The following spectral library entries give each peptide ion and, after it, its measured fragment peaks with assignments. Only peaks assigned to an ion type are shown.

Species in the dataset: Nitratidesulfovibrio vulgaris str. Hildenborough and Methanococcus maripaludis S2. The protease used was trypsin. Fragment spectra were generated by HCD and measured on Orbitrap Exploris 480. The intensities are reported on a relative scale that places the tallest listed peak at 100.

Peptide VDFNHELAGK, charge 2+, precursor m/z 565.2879
<120.081, 62.7> = imm(F)
<129.103, 59.5> = y(1)-H2O
<130.087, 23.1> = y(1)-NH3
<147.113, 27.3> = y(1)
<186.124, 17.1> = y(2)-H2O
<187.108, 30.7> = a(2)
<204.135, 58.6> = y(2)
<215.103, 33.2> = b(2)
<275.172, 35.0> = y(3)
<384.705, 19.3> = y(7)(2+)
<388.256, 23.1> = y(4)
<449.726, 22.7> = y(8)-NH3(2+)
<458.239, 73.2> = y(8)(2+)
<507.240, 17.7> = y(9)-NH3(2+)
<515.753, 100.0> = y(9)(2+)
<517.299, 28.6> = y(5)
<556.281, 12.4> = parent-H2O(2+)
<556.775, 24.4> = parent-NH3(2+)
<585.278, 12.8> = a(5)
<613.273, 13.7> = b(5)
<654.358, 54.3> = y(6)
<742.316, 40.4> = b(6)
<768.403, 40.4> = y(7)
<855.402, 27.6> = b(7)
<915.471, 43.1> = y(8)
<926.440, 25.1> = b(8)
<983.463, 12.1> = b(9)
<1030.498, 42.1> = y(9)
Probability correct: 0.99

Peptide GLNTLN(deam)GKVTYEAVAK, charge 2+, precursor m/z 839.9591
<129.103, 40.4> = y(1)-H2O
<130.086, 14.0> = y(1)-NH3
<143.118, 22.8> = a(2)
<147.113, 37.6> = y(1)
<171.113, 20.7> = b(2)
<216.098, 16.4> = internal NT
<218.150, 75.6> = y(2)
<285.157, 22.7> = b(3)
<317.220, 21.3> = y(3)
<368.194, 31.5> = b(4)-H2O
<386.204, 45.0> = b(4)
<388.255, 28.5> = y(4)
<471.296, 13.3> = a(5)
<481.278, 19.8> = b(5)-H2O
<499.286, 15.0> = b(5)
<517.299, 15.2> = y(5)
<646.331, 20.7> = b(12)(2+)
<680.366, 15.1> = y(6)
<681.854, 17.6> = b(13)(2+)
<697.882, 25.7> = y(13)(2+)
<754.904, 48.0> = y(14)(2+)
<781.412, 42.3> = y(7)
<880.482, 55.1> = y(8)
<898.501, 25.3> = b(9)
<999.553, 15.4> = b(10)
<1065.598, 62.4> = y(10)
<1162.603, 16.1> = b(11)
<1180.624, 100.0> = y(11)
<1291.658, 17.4> = b(12)
<1293.710, 39.1> = y(12)
<1362.695, 28.4> = b(13)
<1394.754, 15.6> = y(13)
<1461.756, 19.6> = b(14)
Probability correct: 0.85
Lower-ranked matches: GLNTIN(deam)GKVTYEAVAK (confidence 0.10)

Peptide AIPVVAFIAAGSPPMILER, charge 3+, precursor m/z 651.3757
<120.081, 12.9> = imm(F)
<157.134, 44.8> = a(2)
<169.134, 14.0> = internal PV-CO
<175.119, 5.5> = y(1)
<185.129, 15.4> = b(2)
<197.129, 15.3> = internal PV
<296.200, 13.9> = internal PVV
<318.183, 7.5> = internal VAF
<367.236, 17.2> = internal PVVA
<379.714, 12.6> = y(6)(2+)
<417.245, 5.8> = y(3)
<428.242, 100.0> = y(7)(2+)
<514.304, 31.6> = internal PVVAF
<530.332, 6.2> = y(4)
<627.390, 23.3> = internal PVVAFI
<661.378, 7.8> = y(5)
<698.424, 25.6> = b(7)
<758.423, 62.1> = y(6)
<838.454, 4.8> = y(7)-NH3
<855.478, 80.0> = y(7)
<942.511, 15.5> = y(8)
<981.515, 6.9> = y(9)-H2O
<999.533, 36.5> = y(9)
<1070.559, 20.1> = y(10)
<1123.603, 5.0> = y(11)-H2O
<1141.609, 19.0> = y(11)
<1254.698, 6.7> = y(12)
Probability correct: 0.99

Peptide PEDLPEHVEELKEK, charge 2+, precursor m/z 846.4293
<129.102, 25.6> = y(1)-H2O
<147.113, 8.3> = y(1)
<199.108, 14.0> = a(2)
<227.103, 18.5> = b(2)
<258.146, 13.6> = y(2)-H2O
<276.156, 19.7> = y(2)
<342.130, 100.0> = b(3)
<404.251, 14.3> = y(3)
<427.219, 38.3> = a(4)
<455.214, 42.8> = b(4)
<517.336, 11.1> = y(4)
<619.326, 20.0> = y(10)(2+)
<646.379, 7.8> = y(5)
<675.868, 18.9> = y(11)(2+)
<721.317, 7.6> = internal PEHVEE
<733.383, 13.8> = y(12)(2+)
<773.375, 17.8> = b(13)(2+)
<775.422, 13.8> = y(6)
<797.903, 8.6> = y(13)(2+)
<818.369, 10.8> = b(7)
<837.428, 15.6> = parent-H2O(2+)
<837.926, 20.0> = parent-H2O(2+) M+1
<874.491, 11.4> = y(7)
<917.438, 9.4> = b(8)
<1011.550, 16.0> = y(8)
<1175.525, 14.2> = b(10)
<1237.646, 93.4> = y(10)
<1288.610, 16.0> = b(11)
<1350.731, 7.7> = y(11)
<1416.709, 9.1> = b(12)
Probability correct: 0.99